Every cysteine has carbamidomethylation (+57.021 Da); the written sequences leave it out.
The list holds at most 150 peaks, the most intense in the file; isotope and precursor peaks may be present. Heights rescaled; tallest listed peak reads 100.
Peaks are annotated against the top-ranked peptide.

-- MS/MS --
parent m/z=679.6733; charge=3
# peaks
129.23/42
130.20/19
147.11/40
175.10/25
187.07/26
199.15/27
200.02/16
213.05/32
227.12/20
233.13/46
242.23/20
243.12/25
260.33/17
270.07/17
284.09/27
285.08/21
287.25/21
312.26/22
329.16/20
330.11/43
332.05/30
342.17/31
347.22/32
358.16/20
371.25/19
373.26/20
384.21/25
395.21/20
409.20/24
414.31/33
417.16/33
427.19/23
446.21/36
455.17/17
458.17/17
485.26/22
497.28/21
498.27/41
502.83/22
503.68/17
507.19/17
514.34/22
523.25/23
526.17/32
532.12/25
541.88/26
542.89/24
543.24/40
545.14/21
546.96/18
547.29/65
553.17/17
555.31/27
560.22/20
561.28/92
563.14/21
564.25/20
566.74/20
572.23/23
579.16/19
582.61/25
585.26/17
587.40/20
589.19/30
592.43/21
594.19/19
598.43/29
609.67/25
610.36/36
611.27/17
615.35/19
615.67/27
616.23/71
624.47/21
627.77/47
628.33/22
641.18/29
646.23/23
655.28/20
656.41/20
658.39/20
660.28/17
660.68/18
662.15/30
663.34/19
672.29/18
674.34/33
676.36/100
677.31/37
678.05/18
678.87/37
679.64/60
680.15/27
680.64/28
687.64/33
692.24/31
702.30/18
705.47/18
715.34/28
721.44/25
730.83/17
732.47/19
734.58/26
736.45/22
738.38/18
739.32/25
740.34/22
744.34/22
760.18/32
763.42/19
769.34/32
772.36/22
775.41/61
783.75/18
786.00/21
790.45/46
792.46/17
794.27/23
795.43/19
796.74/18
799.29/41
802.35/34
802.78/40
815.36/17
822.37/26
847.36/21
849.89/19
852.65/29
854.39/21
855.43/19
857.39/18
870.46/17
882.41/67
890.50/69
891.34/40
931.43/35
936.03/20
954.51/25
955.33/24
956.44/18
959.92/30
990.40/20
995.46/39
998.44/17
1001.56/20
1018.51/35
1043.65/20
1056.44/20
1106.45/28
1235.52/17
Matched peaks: 676.36 y6, 561.28 b5, 890.50 y8, 547.29 y5, 775.41 y7, 543.24 b5-H2O, 147.11 y1, 891.34 y8 isotope, 677.31 y6 isotope, 446.21 y4, 931.43 b8, 1018.51 b9, 802.35 b7, 414.31 b4, 674.34 b6, 347.22 y3, 1106.45 y10, 1235.52 y11
Peptide candidates: {"KTIAM[Oxidation]IQESEDVETVEAK": "99%"}
Calculated mass: 2035.9984 Da
Mass error: -0.1 ppm
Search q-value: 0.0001
Source protein: 1,4-alpha-glucan branching enzyme GlgB (glgB, Q114I1)
Residues the ladder does not order: K1-A4, E16-A17

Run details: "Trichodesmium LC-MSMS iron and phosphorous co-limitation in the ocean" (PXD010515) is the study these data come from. The biological source of the sample is Trichodesmium erythraeum IMS101. Sample conditions: strain: IMS101. The peptides come from proteins digested with trypsin. Recorded on Orbitrap Fusion. Fragments were measured at unit resolution, so match them within 0.5 m/z.